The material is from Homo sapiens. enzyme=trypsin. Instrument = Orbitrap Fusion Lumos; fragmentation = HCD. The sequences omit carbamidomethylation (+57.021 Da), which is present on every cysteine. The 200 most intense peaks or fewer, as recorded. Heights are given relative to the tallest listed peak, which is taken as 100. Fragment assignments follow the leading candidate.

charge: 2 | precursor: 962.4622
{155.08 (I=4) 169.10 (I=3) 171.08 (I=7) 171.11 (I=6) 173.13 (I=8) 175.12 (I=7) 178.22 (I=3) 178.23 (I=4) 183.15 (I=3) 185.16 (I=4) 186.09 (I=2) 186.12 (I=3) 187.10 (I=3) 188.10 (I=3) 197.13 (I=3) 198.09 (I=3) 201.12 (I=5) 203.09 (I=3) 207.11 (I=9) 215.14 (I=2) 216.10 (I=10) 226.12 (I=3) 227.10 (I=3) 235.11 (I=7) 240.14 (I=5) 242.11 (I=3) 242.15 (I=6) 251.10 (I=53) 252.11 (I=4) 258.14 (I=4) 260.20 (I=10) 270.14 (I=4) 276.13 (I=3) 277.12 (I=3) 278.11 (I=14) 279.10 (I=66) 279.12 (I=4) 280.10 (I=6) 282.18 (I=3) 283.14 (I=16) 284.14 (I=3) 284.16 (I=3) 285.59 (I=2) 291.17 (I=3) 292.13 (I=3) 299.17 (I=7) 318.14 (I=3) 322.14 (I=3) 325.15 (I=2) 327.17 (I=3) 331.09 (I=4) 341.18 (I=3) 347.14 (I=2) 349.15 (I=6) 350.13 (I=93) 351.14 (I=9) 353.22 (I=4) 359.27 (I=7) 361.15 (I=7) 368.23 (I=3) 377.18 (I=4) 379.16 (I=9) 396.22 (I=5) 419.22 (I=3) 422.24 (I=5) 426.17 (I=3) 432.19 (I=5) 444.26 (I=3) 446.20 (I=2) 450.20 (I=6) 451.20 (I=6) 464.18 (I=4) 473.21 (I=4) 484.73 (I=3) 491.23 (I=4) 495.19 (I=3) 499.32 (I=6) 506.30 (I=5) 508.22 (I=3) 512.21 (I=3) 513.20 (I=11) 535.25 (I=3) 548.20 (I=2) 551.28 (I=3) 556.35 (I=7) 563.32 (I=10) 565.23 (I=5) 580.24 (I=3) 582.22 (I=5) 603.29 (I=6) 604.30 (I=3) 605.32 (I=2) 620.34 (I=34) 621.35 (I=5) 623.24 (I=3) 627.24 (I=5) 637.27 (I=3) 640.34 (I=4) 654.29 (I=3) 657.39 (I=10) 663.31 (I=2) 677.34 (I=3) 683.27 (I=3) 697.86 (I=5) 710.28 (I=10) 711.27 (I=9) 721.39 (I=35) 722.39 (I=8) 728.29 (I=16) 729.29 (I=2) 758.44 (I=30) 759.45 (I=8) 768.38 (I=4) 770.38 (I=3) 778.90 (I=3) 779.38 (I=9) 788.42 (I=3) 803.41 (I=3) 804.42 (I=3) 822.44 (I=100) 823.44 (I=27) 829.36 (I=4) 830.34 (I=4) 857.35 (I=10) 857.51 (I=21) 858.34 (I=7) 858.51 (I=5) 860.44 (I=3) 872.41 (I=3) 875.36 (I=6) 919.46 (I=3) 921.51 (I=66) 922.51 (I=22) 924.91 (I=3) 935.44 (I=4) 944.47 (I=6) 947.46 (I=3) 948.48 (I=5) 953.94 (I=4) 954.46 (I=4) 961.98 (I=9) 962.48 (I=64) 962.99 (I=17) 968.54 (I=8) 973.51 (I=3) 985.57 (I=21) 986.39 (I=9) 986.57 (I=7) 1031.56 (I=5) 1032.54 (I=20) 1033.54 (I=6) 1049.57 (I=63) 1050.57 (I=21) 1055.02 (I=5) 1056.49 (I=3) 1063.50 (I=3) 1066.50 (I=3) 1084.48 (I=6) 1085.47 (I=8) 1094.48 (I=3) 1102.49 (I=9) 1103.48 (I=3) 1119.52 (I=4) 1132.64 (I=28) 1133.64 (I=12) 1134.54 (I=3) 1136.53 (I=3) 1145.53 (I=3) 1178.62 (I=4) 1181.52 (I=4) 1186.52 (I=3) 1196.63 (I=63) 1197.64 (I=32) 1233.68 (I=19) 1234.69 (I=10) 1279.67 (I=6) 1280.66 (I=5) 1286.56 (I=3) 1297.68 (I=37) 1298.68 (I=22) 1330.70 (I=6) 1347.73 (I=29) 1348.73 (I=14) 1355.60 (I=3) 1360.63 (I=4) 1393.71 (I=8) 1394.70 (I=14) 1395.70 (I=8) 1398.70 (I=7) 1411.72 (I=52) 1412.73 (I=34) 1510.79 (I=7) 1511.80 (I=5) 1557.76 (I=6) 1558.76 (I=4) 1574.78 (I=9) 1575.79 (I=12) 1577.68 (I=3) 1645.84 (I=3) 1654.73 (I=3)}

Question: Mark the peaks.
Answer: 173.13: VT-CO internal, 188.10: NT-CO internal, 198.09: NT-H2O internal, 201.12: VT internal, 207.11: YA-CO internal, 216.10: NT internal, 235.11: YA internal, 251.10: a2, 252.11: a2 M+1, 260.20: y2, 276.13: FQ internal, 278.11: YN internal, 279.10: b2, 279.12: YN internal M+1, 280.10: b2 M+1, 322.14: a3, 349.15: AYN internal, 350.13: b3, 351.14: b3 M+1, 359.27: y3, 361.15: GGM[Oxidation]V internal, 377.18: TFQ internal, 379.16: YNT internal, 450.20: AYNT internal, 491.23: NTFQ internal, 495.19: b4-H2O, 499.32: y5-CH4SO, 506.30: y4, 512.21: YAYN internal, 513.20: b4, 556.35: y6-CH4SO, 563.32: y5, 620.34: y6, 621.35: y6 M+1, 627.24: b5, 640.34: y12-H2O^2+, 657.39: y7-CH4SO, 710.28: b6-H2O, 711.27: b6-NH3, 721.39: y7, 722.39: y7 M+1, 728.29: b6, 729.29: b6 M+1, 758.44: y8-CH4SO, 759.45: y8-CH4SO M+1, 778.90: y14-H2O^2+, 779.38: y14-NH3^2+, 822.44: y8, 823.44: y8 M+1, 857.35: b7-H2O, 857.51: y9-CH4SO, 858.34: b7-NH3, 858.51: y9-CH4SO M+1, 875.36: b7, 921.51: y9, 922.51: y9 M+1, 953.94: precursor-NH3^2+, 985.57: y10-CH4SO, 986.39: b8-NH3, 986.57: y10-CH4SO M+1, 1031.56: y10-H2O, 1032.54: y10-NH3, 1033.54: y10-NH3 M+1, 1049.57: y10, 1050.57: y10 M+1, 1084.48: b9-H2O, 1085.47: b9-H2O M+1, 1102.49: b9, 1132.64: y11-CH4SO, 1133.64: y11-CH4SO M+1, 1178.62: y11-H2O, 1196.63: y11, 1197.64: y11 M+1, 1233.68: y12-CH4SO, 1234.69: y12-CH4SO M+1, 1279.67: y12-H2O, 1280.66: y12-H2O M+1, 1286.56: b11-H2O, 1297.68: y12, 1298.68: y12 M+1, 1347.73: y13-CH4SO, 1348.73: y13-CH4SO M+1, 1393.71: y13-H2O, 1394.70: y13-NH3, 1395.70: y13-NH3 M+1, 1411.72: y13, 1412.73: y13 M+1, 1510.79: y14-CH4SO, 1511.80: y14-CH4SO M+1, 1557.76: y14-NH3, 1558.76: y14-NH3 M+1, 1574.78: y14, 1575.79: y14 M+1, 1645.84: y15

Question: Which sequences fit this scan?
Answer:
- DYAYNTFQVTTGGM[Oxidation]VLK	99%

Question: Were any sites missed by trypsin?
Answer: Count: 0.